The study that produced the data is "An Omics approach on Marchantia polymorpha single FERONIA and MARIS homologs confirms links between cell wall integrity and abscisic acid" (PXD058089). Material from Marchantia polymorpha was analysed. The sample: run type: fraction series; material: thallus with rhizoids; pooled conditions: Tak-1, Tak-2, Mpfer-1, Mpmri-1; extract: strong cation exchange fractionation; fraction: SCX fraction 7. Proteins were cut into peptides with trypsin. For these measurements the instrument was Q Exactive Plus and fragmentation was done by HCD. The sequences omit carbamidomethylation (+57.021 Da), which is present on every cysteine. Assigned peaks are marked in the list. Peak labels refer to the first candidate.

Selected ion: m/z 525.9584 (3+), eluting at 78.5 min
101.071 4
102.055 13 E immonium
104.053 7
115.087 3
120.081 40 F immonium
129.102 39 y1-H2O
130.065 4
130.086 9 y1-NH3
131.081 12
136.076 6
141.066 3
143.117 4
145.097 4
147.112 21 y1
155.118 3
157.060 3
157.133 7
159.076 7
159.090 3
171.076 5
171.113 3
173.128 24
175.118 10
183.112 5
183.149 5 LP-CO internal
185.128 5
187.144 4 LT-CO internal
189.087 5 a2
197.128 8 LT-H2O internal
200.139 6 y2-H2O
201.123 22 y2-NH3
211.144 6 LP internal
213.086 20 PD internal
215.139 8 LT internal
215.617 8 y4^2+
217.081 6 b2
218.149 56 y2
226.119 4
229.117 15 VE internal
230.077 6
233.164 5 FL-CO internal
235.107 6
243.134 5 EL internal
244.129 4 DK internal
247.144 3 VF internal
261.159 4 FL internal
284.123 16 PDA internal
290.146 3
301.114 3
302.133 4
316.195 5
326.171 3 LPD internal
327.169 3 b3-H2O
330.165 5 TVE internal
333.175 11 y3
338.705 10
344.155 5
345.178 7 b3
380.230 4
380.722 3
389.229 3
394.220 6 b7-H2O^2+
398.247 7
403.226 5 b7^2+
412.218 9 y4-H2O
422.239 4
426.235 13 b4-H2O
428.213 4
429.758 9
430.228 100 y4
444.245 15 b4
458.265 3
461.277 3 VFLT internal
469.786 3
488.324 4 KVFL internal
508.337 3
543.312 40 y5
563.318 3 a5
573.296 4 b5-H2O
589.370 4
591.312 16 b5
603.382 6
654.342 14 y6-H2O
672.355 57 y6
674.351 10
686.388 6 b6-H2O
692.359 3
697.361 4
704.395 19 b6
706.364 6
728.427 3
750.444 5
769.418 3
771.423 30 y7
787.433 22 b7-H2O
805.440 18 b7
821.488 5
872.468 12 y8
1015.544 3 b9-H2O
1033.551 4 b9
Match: TDKVFLTVELPDAK - 99%
Modifications: none
Chemical formula: C72H118N16O23
Calculated mass: 1574.8556 Da
Explained intensity: 74%
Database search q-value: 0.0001